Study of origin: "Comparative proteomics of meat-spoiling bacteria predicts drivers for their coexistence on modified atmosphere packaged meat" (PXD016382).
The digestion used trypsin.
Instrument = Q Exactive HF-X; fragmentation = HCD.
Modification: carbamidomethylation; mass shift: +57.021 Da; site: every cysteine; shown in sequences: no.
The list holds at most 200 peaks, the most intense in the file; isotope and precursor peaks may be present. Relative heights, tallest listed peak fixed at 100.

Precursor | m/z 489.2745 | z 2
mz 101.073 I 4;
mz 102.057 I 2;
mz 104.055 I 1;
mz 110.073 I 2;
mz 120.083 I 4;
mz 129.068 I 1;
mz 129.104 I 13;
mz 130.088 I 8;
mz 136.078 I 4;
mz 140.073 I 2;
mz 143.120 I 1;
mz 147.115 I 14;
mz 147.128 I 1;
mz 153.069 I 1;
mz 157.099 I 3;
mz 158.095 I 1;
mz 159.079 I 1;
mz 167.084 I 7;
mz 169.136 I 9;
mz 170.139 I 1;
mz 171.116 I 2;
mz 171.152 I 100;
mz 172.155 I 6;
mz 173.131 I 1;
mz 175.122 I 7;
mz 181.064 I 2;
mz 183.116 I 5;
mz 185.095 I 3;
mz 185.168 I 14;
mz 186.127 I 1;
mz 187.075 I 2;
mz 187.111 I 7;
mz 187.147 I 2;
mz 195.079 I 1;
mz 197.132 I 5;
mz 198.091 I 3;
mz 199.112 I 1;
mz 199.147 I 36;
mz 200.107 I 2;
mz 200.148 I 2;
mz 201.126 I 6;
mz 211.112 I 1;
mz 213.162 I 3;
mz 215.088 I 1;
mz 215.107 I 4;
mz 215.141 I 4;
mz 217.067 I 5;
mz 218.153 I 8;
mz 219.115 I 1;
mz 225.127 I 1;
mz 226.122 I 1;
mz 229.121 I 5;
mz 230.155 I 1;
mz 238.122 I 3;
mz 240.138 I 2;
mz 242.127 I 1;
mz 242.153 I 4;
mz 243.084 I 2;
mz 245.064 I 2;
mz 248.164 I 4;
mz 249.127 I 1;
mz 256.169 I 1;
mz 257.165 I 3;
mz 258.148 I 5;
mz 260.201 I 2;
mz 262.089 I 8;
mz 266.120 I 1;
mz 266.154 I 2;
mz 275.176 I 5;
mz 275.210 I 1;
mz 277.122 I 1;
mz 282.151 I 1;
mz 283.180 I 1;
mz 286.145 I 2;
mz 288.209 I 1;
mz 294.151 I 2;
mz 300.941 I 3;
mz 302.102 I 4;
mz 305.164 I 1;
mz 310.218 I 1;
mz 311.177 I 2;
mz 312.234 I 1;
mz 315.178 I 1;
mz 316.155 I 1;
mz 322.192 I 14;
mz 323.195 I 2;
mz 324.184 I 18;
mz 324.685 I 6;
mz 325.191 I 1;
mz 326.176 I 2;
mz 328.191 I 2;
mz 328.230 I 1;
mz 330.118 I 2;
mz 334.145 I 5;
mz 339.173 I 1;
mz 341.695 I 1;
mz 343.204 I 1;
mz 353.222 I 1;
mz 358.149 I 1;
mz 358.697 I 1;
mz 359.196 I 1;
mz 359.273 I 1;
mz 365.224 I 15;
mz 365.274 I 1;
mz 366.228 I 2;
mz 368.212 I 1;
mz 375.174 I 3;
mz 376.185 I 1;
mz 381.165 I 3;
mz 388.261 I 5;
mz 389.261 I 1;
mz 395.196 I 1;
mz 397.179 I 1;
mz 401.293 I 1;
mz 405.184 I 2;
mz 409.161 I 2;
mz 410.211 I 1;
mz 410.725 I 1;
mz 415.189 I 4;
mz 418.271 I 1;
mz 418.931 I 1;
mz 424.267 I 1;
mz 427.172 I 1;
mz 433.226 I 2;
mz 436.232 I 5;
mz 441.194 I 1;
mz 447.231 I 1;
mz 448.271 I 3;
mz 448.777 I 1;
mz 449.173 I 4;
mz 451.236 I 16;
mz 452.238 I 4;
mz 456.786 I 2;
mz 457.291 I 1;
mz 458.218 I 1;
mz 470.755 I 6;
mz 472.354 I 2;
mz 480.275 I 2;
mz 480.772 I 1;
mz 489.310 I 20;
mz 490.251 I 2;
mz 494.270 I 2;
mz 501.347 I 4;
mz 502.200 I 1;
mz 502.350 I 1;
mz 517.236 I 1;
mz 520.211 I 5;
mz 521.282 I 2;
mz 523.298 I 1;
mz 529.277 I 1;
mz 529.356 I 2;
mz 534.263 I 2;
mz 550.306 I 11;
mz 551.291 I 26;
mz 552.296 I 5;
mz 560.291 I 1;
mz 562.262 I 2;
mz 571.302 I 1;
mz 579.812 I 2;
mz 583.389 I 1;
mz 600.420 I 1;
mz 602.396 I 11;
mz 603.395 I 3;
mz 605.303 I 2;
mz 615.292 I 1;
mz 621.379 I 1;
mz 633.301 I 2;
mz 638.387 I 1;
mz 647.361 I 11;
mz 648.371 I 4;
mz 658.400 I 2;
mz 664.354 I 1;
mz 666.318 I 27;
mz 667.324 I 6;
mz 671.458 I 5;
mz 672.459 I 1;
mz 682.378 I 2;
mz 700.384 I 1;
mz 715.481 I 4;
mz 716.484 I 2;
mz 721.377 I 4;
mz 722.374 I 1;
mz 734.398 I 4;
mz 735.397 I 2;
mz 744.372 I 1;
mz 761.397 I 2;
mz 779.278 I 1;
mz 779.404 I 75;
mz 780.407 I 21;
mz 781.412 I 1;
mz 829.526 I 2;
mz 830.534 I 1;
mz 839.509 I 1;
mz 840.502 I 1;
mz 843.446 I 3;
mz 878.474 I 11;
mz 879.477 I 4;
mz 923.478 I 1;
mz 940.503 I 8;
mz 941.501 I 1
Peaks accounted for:
* 147.115 = y1 +K
* 218.153 = y2 +A
* 365.224 = y3 +F
* 494.270 = y4 +E
* 551.291 = y5 +G
* 666.318 = y6 +D
* 779.404 = y7 +L
* 878.474 = y8 +V
* 199.147 = b2 +VV
* 312.234 = b3 +L
* 129.104 = y1-H2O
* 130.088 = y1-NH3
* 201.126 = y2-NH3
* 534.263 = y5-NH3
* 761.397 = y7-H2O
* 171.152 = a2
* 480.275 = parent-H2O 2+
* 159.079 = int GE-CO
* 185.168 = int VL-CO
* 187.075 = int GE
* 213.162 = int VL
* 219.115 = int FA
* 229.121 = int LD
* 249.127 = int EF-CO
* 277.122 = int EF
* 286.145 = int LDG
* 302.102 = int DGE
* 328.191 = int VLD
* 334.145 = int GEF
* 405.184 = int GEFA
* 415.189 = int LDGE
* 449.173 = int DGEF
* 102.057 = imm. E
* 120.083 = imm. F
* 172.155 = a2 iso1
* 200.148 = b2 iso1
* 366.228 = y3 iso1
* 480.772 = parent-H2O 2+ iso1
* 552.296 = y5 iso1
* 667.324 = y6 iso1
* 780.407 = y7 iso1
* 781.412 = y7 iso2
* 879.477 = y8 iso1
Proposed sequence: VVLDGEFAK (near certain)
Elemental formula: C45H72N10O14
Monoisotopic mass: 976.5229 Da
Error: +11.8 ppm
Share of listed intensity explained: 51%
Bonds covered: 8 of 8
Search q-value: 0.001
Precursor neutral mass: 976.534 Da
Likely also present: M[+15.9949]NLTLLQK, charge 2, m/z 488.79; its peaks: b2 262.089, y2 275.176, b3 375.174, y3 388.261, y4 501.347, y5 602.396, y6 715.481, y7 829.526